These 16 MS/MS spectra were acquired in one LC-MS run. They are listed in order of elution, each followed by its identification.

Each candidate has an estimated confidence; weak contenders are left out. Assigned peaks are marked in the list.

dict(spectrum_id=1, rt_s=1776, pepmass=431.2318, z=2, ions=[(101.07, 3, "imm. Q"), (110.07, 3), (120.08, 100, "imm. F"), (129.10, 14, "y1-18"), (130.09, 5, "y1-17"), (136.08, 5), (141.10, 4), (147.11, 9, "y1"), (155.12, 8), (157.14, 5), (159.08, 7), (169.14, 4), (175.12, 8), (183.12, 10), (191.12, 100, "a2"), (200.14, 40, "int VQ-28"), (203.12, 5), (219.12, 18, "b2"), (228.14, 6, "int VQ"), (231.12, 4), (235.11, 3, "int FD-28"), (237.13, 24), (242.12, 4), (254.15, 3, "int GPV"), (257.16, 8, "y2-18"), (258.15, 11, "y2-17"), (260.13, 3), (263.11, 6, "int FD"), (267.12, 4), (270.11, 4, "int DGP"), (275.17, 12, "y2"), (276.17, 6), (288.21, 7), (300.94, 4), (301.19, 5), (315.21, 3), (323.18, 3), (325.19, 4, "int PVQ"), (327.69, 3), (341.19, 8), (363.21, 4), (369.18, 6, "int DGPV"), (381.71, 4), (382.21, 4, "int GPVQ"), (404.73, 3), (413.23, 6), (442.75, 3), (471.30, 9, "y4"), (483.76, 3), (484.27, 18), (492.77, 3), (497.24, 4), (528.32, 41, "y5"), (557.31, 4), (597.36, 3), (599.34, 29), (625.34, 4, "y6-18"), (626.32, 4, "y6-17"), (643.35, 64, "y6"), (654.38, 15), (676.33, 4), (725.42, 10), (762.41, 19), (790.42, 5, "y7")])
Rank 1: AFDGPVQK - 99%
Modified residues: none | Calculated mass: 860.4392 Da | Intensity explained: 64% | Bond coverage: 6 of 7

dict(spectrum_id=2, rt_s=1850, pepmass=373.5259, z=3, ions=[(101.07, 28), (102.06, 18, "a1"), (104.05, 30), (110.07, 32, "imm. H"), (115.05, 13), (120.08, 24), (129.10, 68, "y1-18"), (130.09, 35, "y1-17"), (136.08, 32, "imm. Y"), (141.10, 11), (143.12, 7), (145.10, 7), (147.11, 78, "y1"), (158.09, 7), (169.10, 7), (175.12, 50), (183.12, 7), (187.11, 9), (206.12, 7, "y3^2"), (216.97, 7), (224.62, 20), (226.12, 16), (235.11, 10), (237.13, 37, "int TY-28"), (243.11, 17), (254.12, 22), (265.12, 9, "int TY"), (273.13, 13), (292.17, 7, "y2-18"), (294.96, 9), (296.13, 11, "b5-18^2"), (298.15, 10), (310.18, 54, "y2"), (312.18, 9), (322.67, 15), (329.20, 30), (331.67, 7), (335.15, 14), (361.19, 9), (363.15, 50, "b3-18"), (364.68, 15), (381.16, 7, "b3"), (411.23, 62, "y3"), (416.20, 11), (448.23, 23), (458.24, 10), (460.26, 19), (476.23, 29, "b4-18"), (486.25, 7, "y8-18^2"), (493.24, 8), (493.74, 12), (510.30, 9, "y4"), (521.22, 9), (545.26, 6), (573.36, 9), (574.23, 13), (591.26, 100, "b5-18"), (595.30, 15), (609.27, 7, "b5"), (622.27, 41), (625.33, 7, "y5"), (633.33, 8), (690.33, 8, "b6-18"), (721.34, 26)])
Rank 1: ENHIDVTYK - 99%
Modified residues: none | Calculated mass: 1117.5404 Da | Intensity explained: 51% | Bond coverage: 6 of 8

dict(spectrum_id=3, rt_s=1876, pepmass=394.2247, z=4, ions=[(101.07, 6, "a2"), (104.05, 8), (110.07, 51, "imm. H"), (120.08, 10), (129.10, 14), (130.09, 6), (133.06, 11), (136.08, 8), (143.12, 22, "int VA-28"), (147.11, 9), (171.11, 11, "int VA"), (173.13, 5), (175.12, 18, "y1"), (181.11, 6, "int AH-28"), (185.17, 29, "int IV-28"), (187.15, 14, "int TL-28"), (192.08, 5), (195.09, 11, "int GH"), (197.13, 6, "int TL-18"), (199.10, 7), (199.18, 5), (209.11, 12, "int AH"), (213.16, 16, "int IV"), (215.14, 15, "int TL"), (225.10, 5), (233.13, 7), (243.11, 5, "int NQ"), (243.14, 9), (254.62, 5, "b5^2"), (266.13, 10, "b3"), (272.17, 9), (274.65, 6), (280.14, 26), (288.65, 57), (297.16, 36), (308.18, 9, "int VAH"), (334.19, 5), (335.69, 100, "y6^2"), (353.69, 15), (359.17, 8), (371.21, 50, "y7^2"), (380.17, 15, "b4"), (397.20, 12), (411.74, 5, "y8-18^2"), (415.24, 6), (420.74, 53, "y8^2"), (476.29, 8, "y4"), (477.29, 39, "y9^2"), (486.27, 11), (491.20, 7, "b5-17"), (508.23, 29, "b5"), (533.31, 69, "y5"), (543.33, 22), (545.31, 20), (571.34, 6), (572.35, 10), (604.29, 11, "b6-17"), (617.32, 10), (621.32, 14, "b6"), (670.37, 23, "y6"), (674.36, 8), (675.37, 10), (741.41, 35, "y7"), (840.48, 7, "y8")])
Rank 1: AGHNQLIVAHGSTLR - 99%
Modified residues: none | Calculated mass: 1572.8485 Da | Intensity explained: 65% | Bond coverage: 10 of 14

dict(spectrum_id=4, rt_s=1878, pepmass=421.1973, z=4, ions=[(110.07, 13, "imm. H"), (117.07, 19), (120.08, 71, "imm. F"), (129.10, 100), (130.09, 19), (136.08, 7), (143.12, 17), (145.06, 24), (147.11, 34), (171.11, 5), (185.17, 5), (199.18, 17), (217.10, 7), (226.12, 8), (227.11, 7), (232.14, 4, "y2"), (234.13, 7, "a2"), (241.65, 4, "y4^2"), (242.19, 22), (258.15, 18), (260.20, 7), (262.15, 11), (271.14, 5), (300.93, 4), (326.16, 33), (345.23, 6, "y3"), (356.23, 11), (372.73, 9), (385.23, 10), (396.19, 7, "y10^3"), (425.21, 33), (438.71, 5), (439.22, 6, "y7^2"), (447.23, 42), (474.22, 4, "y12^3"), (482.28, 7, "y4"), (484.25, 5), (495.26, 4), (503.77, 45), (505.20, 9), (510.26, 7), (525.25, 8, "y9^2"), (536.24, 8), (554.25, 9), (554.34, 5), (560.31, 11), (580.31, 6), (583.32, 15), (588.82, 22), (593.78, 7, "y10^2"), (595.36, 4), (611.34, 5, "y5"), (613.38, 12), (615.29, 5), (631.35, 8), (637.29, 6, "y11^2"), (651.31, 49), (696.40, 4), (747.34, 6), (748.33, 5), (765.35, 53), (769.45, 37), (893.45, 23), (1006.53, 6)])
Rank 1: FNFSHGDHEEHLGR - 99%
Modified residues: none | Calculated mass: 1680.7393 Da | Intensity explained: 16% | Bond coverage: 9 of 13
Likely also present: SGIIKNPEYDK (3+), giving 145.06 (b2), 147.11 (y1), 258.15 (b3), 425.21 (y3), 554.25 (y4), 613.38 (b6), 651.31 (y5), 765.35 (y6), 893.45 (y7), 1006.53 (y8)

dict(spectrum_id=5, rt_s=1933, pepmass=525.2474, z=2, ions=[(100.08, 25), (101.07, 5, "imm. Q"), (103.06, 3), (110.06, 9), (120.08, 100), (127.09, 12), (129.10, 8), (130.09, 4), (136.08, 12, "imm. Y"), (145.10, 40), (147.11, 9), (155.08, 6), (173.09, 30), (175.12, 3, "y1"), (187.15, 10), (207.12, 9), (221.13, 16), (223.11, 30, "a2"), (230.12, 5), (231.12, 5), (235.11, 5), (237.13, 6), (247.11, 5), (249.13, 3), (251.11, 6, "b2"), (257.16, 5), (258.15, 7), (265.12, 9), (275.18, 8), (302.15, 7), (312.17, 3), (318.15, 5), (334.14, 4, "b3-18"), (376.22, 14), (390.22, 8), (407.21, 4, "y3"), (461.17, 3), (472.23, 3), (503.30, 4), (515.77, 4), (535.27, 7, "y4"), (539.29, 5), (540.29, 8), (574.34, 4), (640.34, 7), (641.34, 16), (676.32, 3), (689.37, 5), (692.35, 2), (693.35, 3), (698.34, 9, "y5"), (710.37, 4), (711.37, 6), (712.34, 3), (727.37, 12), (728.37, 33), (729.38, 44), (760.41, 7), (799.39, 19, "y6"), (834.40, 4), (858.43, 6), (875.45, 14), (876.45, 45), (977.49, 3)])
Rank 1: SYTYQTMR - 90%
Modified residues: none | Calculated mass: 1048.4648 Da | Intensity explained: 14% | Bond coverage: 5 of 7

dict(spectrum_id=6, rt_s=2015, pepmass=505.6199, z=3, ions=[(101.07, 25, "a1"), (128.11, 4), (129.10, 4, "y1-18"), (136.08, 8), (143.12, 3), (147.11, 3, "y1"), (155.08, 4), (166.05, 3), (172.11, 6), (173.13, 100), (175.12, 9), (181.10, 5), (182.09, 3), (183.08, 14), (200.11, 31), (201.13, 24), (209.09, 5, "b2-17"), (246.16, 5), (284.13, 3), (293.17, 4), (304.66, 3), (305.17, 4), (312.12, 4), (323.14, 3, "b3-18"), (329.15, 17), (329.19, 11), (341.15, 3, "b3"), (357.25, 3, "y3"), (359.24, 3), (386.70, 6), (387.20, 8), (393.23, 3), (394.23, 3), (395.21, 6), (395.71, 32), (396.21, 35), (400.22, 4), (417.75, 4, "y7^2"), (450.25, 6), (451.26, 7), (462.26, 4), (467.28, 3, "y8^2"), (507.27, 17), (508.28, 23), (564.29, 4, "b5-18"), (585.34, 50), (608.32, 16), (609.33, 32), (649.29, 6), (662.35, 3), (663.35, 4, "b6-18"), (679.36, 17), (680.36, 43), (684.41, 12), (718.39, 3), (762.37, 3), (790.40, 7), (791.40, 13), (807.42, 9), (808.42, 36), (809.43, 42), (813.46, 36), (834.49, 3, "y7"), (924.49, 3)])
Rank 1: QPDQIVTM(ox)TKPLK - 90%
Modified residues: oxidation on M8 | Calculated mass: 1513.8174 Da | Intensity explained: 7% | Bond coverage: 5 of 12
Likely also present: SIQATGGFAR (2+), giving 175.12 (y1), 201.13 (b2), 246.16 (y2), 329.19 (b3), 393.23 (y3), 400.22 (b4), 450.25 (y4), 507.27 (y5), 608.32 (y6), 679.36 (y7), 807.42 (y8)

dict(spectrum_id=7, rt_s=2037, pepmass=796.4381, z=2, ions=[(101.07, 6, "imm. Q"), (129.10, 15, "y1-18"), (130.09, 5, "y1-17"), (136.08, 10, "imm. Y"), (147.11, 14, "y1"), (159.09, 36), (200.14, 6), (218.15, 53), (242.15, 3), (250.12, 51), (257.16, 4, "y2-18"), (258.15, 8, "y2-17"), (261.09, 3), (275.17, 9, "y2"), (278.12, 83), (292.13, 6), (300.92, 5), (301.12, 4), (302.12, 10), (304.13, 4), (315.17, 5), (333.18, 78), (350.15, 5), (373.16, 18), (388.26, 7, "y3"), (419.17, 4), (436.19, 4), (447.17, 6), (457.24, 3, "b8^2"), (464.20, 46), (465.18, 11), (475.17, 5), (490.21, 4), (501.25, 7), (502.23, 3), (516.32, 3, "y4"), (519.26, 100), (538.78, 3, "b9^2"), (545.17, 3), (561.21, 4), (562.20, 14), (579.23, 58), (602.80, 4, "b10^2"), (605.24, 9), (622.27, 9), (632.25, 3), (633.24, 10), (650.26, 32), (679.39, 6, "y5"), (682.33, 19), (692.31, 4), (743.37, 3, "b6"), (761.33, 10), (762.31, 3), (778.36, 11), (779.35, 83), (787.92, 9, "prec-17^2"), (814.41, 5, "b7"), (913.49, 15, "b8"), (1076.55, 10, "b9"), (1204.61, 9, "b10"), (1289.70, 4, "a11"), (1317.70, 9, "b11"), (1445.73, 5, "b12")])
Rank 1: VRETQEAVYQLQK - 90%
Modified residues: none | Calculated mass: 1590.8366 Da | Intensity explained: 17% | Bond coverage: 7 of 12

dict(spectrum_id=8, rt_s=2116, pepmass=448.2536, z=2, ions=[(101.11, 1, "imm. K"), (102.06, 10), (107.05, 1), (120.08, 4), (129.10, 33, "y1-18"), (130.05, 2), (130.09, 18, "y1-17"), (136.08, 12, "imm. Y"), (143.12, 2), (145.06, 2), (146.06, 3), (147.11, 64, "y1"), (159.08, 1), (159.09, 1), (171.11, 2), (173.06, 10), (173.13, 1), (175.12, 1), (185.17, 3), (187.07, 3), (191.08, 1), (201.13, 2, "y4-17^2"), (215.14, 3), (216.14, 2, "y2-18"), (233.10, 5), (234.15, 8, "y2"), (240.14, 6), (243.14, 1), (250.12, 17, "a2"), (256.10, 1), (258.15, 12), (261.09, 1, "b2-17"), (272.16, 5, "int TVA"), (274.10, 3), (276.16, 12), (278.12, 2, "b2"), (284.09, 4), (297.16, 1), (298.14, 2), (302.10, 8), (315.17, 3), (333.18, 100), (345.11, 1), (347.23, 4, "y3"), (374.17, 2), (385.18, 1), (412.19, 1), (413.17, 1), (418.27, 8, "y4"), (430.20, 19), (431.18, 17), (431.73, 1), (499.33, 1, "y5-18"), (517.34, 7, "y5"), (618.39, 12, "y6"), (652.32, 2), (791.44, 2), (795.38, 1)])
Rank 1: NYTVALSK - 99%
Modified residues: none | Calculated mass: 894.4811 Da | Intensity explained: 44% | Bond coverage: 6 of 7

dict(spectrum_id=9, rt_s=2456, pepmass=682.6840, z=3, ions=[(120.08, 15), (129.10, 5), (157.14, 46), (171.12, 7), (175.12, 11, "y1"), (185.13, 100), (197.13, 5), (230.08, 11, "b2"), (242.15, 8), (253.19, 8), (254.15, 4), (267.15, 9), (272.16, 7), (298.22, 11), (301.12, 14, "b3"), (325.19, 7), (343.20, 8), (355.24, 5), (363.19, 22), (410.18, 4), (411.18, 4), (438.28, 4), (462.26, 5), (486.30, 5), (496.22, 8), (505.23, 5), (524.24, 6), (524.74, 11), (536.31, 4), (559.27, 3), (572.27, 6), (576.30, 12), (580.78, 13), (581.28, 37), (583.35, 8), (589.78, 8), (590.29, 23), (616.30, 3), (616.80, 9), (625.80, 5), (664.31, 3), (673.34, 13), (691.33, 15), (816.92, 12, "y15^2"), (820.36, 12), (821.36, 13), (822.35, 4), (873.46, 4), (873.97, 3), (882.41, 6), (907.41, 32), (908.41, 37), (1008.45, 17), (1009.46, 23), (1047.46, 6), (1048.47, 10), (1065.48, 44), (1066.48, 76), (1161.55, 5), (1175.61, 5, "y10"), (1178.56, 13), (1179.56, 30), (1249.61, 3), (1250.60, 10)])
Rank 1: NDALGAESIAEENQTLSKR - 90%
Modified residues: none | Calculated mass: 2045.0025 Da | Intensity explained: 6% | Bond coverage: 5 of 18

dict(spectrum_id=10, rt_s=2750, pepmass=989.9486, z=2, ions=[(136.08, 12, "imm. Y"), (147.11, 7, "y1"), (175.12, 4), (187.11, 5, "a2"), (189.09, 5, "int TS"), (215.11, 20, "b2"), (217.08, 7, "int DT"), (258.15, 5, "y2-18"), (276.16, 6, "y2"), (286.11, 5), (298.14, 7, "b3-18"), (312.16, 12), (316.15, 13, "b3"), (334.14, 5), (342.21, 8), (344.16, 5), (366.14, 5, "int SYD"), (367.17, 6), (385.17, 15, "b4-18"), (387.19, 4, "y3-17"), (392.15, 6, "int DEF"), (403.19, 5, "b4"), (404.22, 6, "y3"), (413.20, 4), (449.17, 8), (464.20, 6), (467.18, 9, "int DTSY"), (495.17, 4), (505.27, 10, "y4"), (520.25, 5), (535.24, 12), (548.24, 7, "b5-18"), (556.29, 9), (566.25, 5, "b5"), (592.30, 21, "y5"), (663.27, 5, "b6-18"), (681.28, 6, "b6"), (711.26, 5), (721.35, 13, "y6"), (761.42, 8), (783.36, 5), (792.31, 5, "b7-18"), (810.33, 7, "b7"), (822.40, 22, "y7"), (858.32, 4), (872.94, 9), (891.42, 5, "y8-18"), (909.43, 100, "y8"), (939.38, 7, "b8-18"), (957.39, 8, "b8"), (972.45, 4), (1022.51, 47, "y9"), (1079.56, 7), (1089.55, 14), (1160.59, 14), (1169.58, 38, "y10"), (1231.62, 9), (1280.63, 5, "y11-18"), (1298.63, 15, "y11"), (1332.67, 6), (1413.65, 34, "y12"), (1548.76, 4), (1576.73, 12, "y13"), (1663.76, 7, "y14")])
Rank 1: VDTSYDEFISTESTQEK - 90%
Modified residues: none | Calculated mass: 1977.8691 Da | Intensity explained: 74% | Bond coverage: 15 of 16

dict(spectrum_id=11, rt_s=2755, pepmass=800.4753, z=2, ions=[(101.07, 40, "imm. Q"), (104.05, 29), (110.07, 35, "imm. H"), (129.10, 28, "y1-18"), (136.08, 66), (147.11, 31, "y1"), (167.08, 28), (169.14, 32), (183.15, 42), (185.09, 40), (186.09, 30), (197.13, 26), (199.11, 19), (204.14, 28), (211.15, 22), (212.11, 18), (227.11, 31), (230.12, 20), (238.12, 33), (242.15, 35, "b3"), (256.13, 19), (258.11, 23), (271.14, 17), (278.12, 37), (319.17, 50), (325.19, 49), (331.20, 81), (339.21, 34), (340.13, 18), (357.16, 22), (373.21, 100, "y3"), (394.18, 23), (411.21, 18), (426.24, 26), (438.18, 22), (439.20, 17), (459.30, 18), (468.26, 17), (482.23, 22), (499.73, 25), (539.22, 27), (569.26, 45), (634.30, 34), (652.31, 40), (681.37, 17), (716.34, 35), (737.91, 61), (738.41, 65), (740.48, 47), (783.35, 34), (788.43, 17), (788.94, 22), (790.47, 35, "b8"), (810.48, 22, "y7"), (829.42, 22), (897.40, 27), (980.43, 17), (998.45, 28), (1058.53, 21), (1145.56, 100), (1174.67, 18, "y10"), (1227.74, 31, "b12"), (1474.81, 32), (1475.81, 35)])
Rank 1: VAALAHNLPVLQPEK - 90%
Modified residues: none | Calculated mass: 1598.9144 Da | Intensity explained: 18% | Bond coverage: 5 of 14

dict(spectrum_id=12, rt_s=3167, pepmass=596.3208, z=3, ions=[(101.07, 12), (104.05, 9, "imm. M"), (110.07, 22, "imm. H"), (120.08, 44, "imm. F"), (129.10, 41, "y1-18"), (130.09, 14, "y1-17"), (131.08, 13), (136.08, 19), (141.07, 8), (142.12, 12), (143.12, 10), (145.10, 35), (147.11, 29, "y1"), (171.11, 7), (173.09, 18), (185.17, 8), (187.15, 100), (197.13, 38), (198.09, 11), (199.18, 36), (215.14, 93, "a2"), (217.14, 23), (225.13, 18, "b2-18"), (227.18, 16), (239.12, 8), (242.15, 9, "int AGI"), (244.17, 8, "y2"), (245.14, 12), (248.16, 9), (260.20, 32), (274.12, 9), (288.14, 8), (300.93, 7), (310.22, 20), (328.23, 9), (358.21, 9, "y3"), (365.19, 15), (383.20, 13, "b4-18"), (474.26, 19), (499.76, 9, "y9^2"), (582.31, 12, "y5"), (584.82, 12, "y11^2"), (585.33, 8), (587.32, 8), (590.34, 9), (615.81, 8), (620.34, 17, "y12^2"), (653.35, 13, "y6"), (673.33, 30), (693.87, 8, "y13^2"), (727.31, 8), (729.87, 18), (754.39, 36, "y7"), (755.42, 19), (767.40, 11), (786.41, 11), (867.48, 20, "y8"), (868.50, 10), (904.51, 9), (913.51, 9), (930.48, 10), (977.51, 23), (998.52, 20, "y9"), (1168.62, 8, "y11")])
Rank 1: ELGTFAGIMITASHNPK - 99%
Modified residues: none | Calculated mass: 1785.9084 Da | Intensity explained: 40% | Bond coverage: 11 of 16

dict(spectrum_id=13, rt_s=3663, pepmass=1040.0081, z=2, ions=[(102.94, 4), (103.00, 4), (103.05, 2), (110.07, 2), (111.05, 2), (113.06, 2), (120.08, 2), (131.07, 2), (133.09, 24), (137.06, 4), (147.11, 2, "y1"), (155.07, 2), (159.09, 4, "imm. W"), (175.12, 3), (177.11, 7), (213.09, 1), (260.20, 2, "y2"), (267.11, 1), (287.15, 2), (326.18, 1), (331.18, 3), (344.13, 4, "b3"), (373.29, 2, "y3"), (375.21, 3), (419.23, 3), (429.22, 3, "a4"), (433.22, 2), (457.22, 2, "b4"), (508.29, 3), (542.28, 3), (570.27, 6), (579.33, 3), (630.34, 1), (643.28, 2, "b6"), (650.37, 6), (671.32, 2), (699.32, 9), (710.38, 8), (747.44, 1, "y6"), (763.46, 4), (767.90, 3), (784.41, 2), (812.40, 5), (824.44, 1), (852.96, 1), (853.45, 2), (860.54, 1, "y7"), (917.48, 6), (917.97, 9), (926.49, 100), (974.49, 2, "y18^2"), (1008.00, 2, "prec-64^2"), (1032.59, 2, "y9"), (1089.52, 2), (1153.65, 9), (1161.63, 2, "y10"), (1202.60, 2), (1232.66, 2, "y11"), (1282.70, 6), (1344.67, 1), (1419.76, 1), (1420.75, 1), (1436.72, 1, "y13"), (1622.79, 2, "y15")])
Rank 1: MPDIGEGM(ox)AEGDITSWLIK - 90%
Modified residues: oxidation on M8 | Calculated mass: 2077.9700 Da | Intensity explained: 12% | Bond coverage: 12 of 18

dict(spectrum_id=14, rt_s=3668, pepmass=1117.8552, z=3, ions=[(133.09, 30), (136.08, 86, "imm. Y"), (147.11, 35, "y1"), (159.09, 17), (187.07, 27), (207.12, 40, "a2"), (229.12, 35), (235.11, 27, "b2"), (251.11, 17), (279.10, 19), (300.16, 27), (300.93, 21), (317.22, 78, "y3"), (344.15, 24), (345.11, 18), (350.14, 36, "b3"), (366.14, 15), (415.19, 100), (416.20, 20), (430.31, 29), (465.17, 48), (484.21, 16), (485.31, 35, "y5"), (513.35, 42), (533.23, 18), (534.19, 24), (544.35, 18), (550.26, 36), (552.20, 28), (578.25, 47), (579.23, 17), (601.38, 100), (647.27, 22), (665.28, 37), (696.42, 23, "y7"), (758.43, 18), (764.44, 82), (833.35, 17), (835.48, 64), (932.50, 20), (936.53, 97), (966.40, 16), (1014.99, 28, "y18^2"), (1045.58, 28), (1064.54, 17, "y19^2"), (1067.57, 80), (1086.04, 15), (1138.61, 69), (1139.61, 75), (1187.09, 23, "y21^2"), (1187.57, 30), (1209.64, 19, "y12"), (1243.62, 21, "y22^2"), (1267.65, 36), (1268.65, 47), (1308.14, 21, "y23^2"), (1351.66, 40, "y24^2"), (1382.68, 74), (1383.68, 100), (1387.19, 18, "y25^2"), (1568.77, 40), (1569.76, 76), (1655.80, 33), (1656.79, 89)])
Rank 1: YADNDASELNMVFQFEHMGLDNNPNPALGK - 90%
Modified residues: none | Calculated mass: 3350.4972 Da | Intensity explained: 22% | Bond coverage: 14 of 29
Likely also present: ADIDYSWDEAMTAYGNLGIK (2+), giving 187.07 (b2), 300.16 (b3), 415.19 (b4), 430.31 (y4), 544.35 (y5), 578.25 (b5), 601.38 (y6), 665.28 (b6), 764.44 (y7), 835.48 (y8), 936.53 (y9), 966.40 (b8), 1067.57 (y10), 1138.61 (y11), 1267.65 (y12), 1382.68 (y13), 1568.77 (y14), 1655.80 (y15)

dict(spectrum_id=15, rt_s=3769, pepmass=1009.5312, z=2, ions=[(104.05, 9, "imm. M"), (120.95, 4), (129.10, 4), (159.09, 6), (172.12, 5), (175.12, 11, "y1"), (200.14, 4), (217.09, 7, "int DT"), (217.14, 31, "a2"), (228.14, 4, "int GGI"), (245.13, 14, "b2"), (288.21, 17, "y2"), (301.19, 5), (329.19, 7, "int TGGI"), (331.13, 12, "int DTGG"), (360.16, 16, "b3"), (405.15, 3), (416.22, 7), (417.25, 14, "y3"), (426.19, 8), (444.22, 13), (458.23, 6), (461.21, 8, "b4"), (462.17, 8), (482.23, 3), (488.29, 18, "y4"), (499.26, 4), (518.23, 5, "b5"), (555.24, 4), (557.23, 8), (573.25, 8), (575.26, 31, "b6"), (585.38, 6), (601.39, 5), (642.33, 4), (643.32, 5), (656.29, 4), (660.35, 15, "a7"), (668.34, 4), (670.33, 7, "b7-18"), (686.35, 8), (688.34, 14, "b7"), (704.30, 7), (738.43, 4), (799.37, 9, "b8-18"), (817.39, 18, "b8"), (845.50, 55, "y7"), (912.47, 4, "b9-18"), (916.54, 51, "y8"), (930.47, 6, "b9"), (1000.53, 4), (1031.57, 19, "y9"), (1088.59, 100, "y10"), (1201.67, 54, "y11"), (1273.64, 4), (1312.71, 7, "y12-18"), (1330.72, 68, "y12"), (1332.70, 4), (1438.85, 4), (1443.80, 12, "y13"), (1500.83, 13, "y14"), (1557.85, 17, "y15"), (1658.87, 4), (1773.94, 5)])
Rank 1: MIDTGGIELGDAPFLAEIR - 99%
Modified residues: none | Calculated mass: 2017.0190 Da | Intensity explained: 80% | Bond coverage: 15 of 18

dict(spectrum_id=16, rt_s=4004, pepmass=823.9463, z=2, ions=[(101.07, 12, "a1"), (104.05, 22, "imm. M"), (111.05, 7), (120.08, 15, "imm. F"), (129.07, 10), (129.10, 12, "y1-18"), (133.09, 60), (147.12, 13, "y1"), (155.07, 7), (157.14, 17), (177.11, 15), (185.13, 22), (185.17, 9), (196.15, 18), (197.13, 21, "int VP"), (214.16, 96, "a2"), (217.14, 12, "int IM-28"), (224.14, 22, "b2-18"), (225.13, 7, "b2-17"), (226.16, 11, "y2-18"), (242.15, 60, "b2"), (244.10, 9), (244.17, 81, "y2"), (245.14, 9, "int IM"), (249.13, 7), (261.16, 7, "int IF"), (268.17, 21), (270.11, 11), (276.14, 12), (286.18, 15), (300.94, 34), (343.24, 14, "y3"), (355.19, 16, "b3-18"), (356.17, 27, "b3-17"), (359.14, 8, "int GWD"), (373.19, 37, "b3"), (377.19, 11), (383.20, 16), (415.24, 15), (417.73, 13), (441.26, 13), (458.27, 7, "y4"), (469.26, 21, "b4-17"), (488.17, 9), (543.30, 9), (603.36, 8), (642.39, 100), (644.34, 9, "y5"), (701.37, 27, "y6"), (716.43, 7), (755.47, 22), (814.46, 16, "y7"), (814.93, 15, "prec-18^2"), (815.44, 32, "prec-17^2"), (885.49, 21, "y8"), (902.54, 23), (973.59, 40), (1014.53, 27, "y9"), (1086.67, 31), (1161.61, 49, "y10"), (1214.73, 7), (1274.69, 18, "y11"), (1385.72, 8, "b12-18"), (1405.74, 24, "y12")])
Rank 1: QIMIFEALGWDVPK - 99%
Modified residues: none | Calculated mass: 1645.8538 Da | Intensity explained: 56% | Bond coverage: 12 of 13
Likely also present: ALTFQLAFIPGDIIK (2+), giving 185.13 (b2), 286.18 (b3), 642.39 (y6), 755.47 (y7), 902.54 (y8), 973.59 (y9), 1086.67 (y10), 1214.73 (y11)

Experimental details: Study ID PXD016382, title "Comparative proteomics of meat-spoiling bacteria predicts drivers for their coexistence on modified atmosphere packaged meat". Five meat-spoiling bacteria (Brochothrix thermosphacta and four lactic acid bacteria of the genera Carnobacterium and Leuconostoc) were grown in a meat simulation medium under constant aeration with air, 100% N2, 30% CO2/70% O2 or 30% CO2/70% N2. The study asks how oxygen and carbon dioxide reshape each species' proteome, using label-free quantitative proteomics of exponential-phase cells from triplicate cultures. Recorded for this sample: material: bacterial cells; medium: meat simulation medium; time: exponential growth phase. The protease here was trypsin. The instrument in this experiment was Q Exactive HF-X; ions were fragmented by HCD.